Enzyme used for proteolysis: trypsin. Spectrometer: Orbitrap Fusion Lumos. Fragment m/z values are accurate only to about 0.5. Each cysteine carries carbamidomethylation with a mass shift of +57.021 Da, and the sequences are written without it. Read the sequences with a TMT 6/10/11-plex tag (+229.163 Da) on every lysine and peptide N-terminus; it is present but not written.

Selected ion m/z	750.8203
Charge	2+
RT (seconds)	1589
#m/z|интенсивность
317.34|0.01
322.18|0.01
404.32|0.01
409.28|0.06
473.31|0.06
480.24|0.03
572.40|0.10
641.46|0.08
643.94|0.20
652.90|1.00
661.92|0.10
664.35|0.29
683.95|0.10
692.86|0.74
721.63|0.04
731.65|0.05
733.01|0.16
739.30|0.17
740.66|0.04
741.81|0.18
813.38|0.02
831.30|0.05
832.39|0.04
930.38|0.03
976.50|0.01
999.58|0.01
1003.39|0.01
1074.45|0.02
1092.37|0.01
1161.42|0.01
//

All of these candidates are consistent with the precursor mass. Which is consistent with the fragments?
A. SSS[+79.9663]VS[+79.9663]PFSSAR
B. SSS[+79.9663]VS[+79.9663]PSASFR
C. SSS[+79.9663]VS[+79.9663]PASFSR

Choice B (SSS[+79.9663]VS[+79.9663]PSASFR). Counting the matched b and y ions gives 5 for A, 9 for B and 7 for C.

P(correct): 0.95
Peak labels: 322.18 y2; 409.28 y3; 473.31 b3-H3PO4; 480.24 y4; 572.40 b4-H3PO4; 664.35 y6; 739.30 b5-H3PO4; 741.81 parent-H2O++; 831.30 y7; 930.38 y8; 1003.39 b7-H2O; 1074.45 b8-H2O; 1092.37 b8; 1161.42 b9-H2O